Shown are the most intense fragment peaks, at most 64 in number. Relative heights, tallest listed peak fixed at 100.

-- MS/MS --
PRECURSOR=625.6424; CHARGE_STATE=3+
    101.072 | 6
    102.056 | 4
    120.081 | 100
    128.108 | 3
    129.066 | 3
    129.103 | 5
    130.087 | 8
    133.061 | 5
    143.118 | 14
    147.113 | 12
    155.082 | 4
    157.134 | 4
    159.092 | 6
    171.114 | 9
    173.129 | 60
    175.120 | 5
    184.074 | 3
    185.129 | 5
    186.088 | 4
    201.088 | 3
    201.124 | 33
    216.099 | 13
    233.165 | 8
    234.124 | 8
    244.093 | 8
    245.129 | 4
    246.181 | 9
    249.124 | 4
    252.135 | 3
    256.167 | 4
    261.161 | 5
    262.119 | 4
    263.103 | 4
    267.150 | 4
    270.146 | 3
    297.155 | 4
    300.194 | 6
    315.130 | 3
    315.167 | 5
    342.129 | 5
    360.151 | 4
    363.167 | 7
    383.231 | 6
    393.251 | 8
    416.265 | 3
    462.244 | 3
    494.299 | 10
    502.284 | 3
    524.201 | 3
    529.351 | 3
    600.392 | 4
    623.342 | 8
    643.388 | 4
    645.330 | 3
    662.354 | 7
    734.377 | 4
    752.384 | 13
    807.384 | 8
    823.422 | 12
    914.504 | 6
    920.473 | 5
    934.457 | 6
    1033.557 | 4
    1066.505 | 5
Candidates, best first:
* SLVTNFFDQAEETFVK (confident, 99%)
Precursor mass error: -2.4 ppm; Protein: Histidine phosphotransferase-1 (hpt-1, V5IQ72); Residues: 44-59; Taxon: Neurospora crassa; Measured neutral mass: 1873.905 Da; Order taken from the database: S1-L2, T4-F6, D8-Q9
Fragment ions: immonium F = 120.081, a2 = 173.129, b2 = 201.124, int. TN = 216.099, y6 = 752.384, y7 = 823.422, y1 = 147.113, y4 = 494.299, y2 = 246.181, y5 = 623.342, int. DQ = 244.093, int. NF-CO = 234.124, y1-NH3 = 130.087, y3 = 393.251, int. TNF = 363.167, b6 = 662.354, y8-NH3 = 934.457, b4-H2O = 383.231, immonium Q = 101.072, b3 = 300.194, y1-H2O = 129.103, y9 = 1066.505, int. VTN = 315.167, int. TF = 249.124, int. FD = 263.103, int. VTN-H2O = 297.155, immonium E = 102.056, int. NF = 262.119, y6-H2O = 734.377, b6-NH3 = 645.330, int. DQA = 315.130, int. AE = 201.088

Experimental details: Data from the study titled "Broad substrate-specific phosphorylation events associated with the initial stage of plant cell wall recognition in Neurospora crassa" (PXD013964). Species sampled: Neurospora crassa. The sample: strain: FGSC 2489; genotype: wild type; medium: Vogel's salts, pre-grown on 2% sucrose; treatment: cellobiose; dose: 0.5%; time: 2 minute. The enzyme used for digestion was trypsin. The data come from Q Exactive.